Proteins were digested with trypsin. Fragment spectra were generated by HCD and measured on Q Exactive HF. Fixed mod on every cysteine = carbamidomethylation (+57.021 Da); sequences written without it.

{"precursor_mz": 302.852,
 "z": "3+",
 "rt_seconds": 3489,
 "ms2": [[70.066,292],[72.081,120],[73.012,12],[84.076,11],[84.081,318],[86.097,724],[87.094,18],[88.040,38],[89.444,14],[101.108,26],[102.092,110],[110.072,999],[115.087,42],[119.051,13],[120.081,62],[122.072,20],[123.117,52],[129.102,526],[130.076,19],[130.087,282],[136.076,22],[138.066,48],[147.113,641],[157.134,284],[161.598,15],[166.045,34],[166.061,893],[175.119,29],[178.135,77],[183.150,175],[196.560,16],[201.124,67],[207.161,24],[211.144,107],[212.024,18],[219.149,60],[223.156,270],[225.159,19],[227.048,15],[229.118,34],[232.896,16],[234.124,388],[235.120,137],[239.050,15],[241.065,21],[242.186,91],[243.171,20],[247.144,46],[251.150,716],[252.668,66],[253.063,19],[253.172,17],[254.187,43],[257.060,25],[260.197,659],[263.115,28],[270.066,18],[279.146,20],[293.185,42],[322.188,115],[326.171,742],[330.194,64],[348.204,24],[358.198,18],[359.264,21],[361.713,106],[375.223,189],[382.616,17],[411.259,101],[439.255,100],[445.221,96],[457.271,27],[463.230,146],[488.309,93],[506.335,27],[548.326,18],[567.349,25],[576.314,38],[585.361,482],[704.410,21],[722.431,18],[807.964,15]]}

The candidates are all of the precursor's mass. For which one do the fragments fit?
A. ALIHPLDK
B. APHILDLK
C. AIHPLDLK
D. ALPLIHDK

C
Matched b and y ions per candidate: 4 for A, 4 for B, 9 for C and 3 for D.

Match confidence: 0.99
Peak identities: 70.066 [Imm-P], 84.081 [Imm-K-NH3], 86.097 [Imm-L/I], 88.040 [Imm-D], 101.108 [Imm-K], 110.072 [Imm-H], 129.102 [y1-H2O], 130.087 [y1-NH3], 147.113 [y1], 157.134 [a2], 161.598 [b3++], 183.150 [internal PL-CO], 201.124 [internal LD-CO], 211.144 [internal PL], 223.156 [internal IH-CO], 229.118 [internal LD], 235.120 [internal HP], 242.186 [y2-H2O], 243.171 [y2-NH3], 251.150 [internal IH], 260.197 [y2], 293.185 [y5++], 322.188 [b3], 326.171 [internal PLD], 348.204 [internal IHP], 358.198 [y3-NH3], 361.713 [y6++], 375.223 [y3], 439.255 [internal PLDL], 463.230 [internal HPLD], 488.309 [y4], 567.349 [y5-H2O], 585.361 [y5], 704.410 [y6-H2O]